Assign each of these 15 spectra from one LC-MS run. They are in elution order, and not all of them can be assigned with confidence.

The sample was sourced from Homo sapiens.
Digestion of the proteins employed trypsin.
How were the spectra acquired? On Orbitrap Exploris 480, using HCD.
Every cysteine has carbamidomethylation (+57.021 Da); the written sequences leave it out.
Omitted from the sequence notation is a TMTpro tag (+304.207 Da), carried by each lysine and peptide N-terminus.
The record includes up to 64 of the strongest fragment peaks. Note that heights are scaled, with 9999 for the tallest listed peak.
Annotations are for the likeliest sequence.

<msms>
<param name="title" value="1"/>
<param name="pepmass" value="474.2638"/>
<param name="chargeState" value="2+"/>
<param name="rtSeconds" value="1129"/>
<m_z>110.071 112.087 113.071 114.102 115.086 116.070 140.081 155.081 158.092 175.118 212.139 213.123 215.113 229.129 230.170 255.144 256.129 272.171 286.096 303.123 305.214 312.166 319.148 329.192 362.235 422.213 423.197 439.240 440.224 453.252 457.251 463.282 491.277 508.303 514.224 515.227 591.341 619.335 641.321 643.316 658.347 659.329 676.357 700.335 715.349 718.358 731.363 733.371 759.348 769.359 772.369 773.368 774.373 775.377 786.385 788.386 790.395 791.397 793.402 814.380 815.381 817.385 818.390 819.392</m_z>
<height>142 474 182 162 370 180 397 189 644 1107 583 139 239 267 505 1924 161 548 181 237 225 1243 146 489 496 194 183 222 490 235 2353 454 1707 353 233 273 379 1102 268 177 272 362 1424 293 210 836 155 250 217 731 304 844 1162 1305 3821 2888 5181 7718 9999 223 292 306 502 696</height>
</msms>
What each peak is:
* 112.087 = imm R-NH3
* 158.092 = y1-NH3
* 175.118 = y1
* 255.144 = y2-NH3
* 272.171 = y2
* 305.214 = intact tag
* 312.166 = y3-NH3
* 329.192 = y3
* 362.235 = b1
* 591.341 = a4
* 619.335 = b4
* 658.347 = b5-H2O
* 676.357 = b5
Top candidate: GDAAGPR
Certainty: 40%
Close rivals: none of these, probability 60%

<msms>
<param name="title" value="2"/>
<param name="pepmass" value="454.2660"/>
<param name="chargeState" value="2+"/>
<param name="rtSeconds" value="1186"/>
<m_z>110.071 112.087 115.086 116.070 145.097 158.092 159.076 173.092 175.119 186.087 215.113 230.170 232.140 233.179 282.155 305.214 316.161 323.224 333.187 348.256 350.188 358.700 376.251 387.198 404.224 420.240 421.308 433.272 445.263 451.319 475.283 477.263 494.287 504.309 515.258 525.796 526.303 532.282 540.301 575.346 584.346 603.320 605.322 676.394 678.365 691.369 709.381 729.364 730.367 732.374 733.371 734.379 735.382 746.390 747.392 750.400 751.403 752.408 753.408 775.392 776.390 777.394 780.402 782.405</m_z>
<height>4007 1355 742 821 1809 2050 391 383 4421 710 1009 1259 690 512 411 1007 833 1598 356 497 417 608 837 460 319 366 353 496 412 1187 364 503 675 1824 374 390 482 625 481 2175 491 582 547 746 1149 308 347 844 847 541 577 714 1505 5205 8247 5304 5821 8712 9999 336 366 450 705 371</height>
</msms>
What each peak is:
* 112.087 = imm R-NH3
* 158.092 = y1-NH3
* 175.119 = y1
* 215.113 = y2-NH3
* 232.140 = y2
* 305.214 = intact tag
* 316.161 = y3-NH3
* 333.187 = y3
* 348.256 = a1
* 376.251 = b1
* 387.198 = y4-NH3
* 404.224 = y4
* 433.272 = b2
* 445.263 = parent-H2O^2
* 504.309 = b3
* 515.258 = y6-NH3
* 532.282 = y6
* 575.346 = b4
* 676.394 = b5
Top candidate: AGAATGR
Certainty: 90%
Close rivals: nothing close
Modifications: only the fixed ones
Matched intensity: 22%
Protein's organism: Homo sapiens

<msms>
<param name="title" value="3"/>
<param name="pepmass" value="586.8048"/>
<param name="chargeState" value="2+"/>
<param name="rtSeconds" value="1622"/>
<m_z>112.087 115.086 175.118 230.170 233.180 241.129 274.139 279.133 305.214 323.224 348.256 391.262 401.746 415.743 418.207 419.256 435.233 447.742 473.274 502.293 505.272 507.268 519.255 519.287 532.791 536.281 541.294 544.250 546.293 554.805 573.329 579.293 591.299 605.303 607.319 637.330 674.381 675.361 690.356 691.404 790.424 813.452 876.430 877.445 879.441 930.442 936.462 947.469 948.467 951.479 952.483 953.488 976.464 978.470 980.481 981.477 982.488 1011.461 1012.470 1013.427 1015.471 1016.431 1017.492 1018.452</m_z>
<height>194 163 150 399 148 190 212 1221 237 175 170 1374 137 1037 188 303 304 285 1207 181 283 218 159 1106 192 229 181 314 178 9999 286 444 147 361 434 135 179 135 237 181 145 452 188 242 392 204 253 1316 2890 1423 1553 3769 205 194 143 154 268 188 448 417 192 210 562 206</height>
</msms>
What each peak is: none
Top candidate: not identified

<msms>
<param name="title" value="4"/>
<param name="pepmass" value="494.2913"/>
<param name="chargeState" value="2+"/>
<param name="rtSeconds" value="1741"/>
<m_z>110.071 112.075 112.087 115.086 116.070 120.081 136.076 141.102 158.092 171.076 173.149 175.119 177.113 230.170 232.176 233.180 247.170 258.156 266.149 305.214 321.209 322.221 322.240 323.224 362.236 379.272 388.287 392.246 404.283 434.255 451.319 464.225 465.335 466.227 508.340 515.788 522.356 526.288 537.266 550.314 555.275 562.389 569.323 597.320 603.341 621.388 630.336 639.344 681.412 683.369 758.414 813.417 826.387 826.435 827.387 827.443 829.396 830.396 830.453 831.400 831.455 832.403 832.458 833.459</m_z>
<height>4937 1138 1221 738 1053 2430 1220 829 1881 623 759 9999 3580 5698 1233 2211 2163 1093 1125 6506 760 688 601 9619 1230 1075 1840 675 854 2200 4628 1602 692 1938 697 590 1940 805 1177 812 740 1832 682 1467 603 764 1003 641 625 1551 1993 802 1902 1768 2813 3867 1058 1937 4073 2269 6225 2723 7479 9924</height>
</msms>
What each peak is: none
Top candidate: no confident match

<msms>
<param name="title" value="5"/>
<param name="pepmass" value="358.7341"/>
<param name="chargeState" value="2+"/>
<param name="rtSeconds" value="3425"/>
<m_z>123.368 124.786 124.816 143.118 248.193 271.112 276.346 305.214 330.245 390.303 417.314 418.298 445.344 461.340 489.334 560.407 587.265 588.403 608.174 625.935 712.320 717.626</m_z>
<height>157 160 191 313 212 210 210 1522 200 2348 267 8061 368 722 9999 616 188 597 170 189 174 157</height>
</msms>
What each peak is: none
Top candidate: unassigned

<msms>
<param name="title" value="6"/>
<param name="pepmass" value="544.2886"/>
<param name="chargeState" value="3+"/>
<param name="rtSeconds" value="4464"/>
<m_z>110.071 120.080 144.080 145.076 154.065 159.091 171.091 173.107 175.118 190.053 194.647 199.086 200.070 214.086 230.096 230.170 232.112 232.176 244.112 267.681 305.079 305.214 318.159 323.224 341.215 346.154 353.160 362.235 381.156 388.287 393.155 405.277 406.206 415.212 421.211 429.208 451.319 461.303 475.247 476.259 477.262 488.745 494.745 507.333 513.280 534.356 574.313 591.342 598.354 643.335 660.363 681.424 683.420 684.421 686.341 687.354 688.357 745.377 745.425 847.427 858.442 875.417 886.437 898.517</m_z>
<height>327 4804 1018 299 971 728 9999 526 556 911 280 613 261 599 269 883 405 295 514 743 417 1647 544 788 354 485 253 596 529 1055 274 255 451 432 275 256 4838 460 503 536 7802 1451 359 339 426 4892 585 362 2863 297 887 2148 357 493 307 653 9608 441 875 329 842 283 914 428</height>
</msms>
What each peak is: none
Top candidate: unassigned

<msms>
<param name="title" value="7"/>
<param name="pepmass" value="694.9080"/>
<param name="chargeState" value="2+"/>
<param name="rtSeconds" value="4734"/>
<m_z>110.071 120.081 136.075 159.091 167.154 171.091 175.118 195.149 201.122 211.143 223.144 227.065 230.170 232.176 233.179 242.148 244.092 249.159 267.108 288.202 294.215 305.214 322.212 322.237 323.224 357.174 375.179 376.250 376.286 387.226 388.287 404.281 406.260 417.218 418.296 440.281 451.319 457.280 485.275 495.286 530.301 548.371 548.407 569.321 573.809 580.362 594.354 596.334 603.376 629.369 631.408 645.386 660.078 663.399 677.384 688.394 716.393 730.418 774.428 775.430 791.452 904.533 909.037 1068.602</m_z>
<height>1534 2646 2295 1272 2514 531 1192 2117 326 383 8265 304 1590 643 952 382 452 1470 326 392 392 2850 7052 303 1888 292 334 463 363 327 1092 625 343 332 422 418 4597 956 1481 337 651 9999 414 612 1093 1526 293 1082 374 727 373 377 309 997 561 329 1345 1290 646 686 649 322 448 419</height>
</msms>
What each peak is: none
Top candidate: none found

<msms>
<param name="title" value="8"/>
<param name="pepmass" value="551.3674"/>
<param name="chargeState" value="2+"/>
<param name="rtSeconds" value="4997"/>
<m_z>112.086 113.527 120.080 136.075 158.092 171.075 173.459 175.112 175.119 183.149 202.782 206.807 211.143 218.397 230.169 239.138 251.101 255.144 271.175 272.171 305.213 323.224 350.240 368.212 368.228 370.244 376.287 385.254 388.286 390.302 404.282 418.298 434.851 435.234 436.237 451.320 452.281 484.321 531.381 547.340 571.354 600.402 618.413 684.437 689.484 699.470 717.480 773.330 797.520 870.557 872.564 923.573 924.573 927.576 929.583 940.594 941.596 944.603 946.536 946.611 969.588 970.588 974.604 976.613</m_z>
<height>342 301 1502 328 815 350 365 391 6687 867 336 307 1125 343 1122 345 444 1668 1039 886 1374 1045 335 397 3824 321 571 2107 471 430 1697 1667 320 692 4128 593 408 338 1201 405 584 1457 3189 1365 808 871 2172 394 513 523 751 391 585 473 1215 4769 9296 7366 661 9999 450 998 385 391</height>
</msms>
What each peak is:
* 112.086 = imm R-NH3
* 158.092 = y1-NH3
* 175.119 = y1
* 271.175 = y2-NH3
* 305.213 = intact tag
* 368.228 = y3-NH3
* 385.254 = y3
* 390.302 = a1
* 418.298 = b1
* 484.321 = y4
* 531.381 = b2
* 571.354 = y5
* 600.402 = b3-H2O
* 618.413 = b3
* 684.437 = y6
* 689.484 = a4
* 699.470 = b4-H2O
* 717.480 = b4
Top candidate: LLSVPLR
Certainty: 80%
Close rivals: none of these, probability 20%

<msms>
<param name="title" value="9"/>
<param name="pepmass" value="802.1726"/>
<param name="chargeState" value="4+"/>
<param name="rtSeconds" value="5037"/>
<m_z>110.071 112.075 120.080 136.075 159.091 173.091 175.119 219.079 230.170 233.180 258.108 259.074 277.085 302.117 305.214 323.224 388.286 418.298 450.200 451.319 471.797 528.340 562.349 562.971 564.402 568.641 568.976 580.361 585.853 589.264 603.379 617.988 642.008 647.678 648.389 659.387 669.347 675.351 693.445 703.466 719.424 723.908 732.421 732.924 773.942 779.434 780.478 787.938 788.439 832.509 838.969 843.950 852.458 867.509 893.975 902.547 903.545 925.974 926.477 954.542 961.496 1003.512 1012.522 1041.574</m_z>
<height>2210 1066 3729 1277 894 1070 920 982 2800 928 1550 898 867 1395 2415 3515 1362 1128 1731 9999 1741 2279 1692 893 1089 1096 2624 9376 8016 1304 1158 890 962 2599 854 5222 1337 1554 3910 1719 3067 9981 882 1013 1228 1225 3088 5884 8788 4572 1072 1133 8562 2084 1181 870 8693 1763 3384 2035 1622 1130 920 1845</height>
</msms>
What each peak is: none
Top candidate: not identified

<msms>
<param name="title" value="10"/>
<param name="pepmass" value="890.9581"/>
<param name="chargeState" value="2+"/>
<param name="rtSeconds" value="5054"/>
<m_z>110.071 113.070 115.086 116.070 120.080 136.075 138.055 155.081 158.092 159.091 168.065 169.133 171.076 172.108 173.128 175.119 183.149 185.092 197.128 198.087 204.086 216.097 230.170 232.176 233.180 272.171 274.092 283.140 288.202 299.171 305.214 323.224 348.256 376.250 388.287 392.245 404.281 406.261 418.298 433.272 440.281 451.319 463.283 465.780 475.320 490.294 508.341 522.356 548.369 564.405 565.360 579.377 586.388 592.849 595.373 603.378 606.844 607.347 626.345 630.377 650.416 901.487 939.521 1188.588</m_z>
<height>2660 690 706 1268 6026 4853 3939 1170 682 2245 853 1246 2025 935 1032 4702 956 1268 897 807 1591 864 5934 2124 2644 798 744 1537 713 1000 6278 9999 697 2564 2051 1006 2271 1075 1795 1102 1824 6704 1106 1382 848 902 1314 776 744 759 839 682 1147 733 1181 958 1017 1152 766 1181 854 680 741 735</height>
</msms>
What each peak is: none
Top candidate: no confident match

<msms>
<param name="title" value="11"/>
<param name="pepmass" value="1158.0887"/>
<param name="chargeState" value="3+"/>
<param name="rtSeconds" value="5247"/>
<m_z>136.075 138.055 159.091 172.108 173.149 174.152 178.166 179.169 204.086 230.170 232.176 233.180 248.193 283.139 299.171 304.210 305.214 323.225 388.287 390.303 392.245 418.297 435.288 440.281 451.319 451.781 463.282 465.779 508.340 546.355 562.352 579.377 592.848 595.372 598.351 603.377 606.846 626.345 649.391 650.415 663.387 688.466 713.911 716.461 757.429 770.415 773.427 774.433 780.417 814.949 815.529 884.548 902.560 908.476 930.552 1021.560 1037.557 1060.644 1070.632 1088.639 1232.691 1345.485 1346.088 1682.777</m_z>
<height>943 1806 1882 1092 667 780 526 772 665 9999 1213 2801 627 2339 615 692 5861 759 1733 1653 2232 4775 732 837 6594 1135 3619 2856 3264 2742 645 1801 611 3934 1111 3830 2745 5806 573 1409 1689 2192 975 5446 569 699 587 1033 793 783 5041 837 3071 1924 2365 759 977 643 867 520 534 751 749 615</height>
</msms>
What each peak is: none
Top candidate: unassigned

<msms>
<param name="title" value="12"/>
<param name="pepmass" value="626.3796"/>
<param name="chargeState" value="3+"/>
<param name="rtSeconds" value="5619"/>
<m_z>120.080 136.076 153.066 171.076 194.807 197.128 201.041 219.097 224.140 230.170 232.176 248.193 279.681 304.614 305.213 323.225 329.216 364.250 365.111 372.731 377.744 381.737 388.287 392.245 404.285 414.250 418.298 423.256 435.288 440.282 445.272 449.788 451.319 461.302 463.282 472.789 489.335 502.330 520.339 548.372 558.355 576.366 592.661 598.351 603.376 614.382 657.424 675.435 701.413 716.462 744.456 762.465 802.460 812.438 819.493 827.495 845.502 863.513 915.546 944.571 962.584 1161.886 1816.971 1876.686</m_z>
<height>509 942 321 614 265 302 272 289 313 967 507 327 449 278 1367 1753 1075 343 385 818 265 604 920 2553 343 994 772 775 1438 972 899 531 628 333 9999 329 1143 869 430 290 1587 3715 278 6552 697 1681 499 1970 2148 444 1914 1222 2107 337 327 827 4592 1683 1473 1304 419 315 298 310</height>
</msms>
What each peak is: none
Top candidate: no confident match

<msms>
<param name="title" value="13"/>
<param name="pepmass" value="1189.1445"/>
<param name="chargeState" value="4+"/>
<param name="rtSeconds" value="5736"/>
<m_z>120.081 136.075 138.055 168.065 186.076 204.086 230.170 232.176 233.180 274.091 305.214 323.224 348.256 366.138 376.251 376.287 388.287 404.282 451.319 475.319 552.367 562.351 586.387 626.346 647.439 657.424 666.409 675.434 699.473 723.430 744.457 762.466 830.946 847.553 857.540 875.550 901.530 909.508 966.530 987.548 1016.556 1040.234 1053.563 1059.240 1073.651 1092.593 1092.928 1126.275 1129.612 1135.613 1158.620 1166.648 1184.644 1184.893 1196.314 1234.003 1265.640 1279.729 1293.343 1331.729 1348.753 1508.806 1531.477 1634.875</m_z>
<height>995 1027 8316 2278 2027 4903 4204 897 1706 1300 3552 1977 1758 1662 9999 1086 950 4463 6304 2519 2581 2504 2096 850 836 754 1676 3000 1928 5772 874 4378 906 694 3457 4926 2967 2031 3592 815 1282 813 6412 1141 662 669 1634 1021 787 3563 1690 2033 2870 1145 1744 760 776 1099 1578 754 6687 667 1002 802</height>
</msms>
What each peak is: none
Top candidate: none found

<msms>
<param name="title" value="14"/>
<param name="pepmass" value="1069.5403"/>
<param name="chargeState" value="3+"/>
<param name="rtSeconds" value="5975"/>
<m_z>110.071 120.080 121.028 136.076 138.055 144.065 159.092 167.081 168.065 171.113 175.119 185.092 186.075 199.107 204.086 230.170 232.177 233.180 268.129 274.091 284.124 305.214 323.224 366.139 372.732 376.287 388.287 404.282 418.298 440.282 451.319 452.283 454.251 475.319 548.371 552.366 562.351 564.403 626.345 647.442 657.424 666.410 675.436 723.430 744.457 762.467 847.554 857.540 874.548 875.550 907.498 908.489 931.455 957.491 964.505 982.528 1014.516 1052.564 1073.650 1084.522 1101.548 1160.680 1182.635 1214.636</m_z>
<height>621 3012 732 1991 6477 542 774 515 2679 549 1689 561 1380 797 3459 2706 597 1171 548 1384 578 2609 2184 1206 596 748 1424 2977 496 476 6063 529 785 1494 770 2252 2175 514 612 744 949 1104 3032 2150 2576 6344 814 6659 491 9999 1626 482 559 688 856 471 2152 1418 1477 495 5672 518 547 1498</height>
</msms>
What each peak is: none
Top candidate: no confident match

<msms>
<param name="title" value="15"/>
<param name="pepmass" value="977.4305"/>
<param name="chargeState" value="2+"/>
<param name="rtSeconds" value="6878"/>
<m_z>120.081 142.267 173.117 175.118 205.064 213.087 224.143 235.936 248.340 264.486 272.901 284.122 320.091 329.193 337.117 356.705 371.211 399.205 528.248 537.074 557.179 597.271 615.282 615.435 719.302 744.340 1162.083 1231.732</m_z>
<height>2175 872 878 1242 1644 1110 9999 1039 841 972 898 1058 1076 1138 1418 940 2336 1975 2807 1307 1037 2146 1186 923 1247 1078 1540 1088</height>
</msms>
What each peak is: none
Top candidate: none found